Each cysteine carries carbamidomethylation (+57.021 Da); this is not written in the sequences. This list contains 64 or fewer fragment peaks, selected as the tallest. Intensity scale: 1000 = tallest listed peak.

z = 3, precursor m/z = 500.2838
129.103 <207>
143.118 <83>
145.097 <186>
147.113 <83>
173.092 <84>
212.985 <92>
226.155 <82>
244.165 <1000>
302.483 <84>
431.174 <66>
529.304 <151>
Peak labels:
y1: 147.113
y2: 244.165
y5: 529.304
b2: 173.092
b4: 431.174
y1-H2O: 129.103
y2-H2O: 226.155
a2: 145.097
Best hit: TAEELLTLVGLDPK (90%)
PTMs: none
Elemental formula: C67H115N15O23
Explained intensity: 88%
Bond coverage: 5 of 13
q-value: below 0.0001

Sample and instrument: Species of origin: Microbacterium sp. The sample: strain: HG3. Proteins were proteolysed with trypsin. The experiment used Q Exactive HF as its mass spectrometer.